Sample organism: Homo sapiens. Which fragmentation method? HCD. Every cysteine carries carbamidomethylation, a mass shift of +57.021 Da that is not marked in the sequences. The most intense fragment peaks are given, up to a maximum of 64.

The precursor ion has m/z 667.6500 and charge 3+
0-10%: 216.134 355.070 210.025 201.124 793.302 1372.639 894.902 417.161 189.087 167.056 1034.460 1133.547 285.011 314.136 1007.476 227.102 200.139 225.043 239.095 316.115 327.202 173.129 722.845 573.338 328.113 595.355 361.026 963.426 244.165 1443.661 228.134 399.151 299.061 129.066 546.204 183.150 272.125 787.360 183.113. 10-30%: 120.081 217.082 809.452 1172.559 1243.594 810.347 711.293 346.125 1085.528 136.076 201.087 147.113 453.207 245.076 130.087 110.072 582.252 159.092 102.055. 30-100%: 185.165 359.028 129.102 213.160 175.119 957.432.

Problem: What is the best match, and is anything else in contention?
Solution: LVTDEAEASKFVEEYDR
Reliability: 90%
Alternative assignments: none close

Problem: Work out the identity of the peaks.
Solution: 185.165 = a2 | 213.160 = b2 | 175.119 = y1 | 957.432 = y7 | 120.081 = imm. F | 217.082 = TD internal | 1172.559 = y9 | 1243.594 = y10 | 711.293 = y5 | 346.125 = TDE internal | 1085.528 = y8 | 136.076 = imm. Y | 201.087 = EA internal | 453.207 = y3 | 245.076 = DE internal | 582.252 = y4 | 102.055 = imm. E | 216.134 = SK internal | 201.124 = VT internal | 1372.639 = y11 | 894.902 = y15^2 | 417.161 = TDEA internal | 189.087 = TD-CO internal | 316.115 = DEA internal | 173.129 = VT-CO internal | 328.113 = TDE-H2O internal | 1443.661 = y12 | 272.125 = AEA internal | 183.113 = VT-H2O internal

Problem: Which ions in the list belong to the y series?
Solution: y1, y3, y4, y5, y7, y8, y9, y10, y11, y12 and y15.

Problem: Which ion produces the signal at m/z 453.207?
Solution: m/z 453.207 is y3: the last 3 residues (YDR), charge 1+.

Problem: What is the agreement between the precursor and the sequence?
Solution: A theoretical m/z of 667.6531 puts the error at -4.6 ppm.